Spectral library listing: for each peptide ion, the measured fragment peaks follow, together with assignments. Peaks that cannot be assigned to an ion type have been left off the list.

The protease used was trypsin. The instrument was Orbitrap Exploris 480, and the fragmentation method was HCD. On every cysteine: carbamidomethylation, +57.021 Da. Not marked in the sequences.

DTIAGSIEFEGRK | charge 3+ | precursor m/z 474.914
120.081 90 Imm-F
129.102 100 y1-H2O
130.086 33 y1-NH3
147.113 77 y1
189.087 53 a2
216.097 24 int. AGS
217.080 28 b2
312.154 25 b3-H2O
360.238 23 y3
489.280 24 y4
511.766 24 y9^2
547.285 39 y10^2
636.347 51 y5
765.390 71 y6
Assignment confidence: very strong, 99%

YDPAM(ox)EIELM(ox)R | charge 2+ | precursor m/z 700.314
136.076 91 Imm-Y
175.119 38 y1
251.103 21 a2
316.132 25 int. PAM(ox)
529.270 100 y9-CH4SO^2
561.270 98 y9^2
564.281 31 y4
677.364 29 y5
742.408 34 y6-CH4SO
806.408 44 y6
889.444 57 y7-CH4SO
953.444 37 y7
960.481 38 y8-CH4SO
1024.479 28 y8
1057.534 31 y9-CH4SO
Assignment confidence: very strong, 99%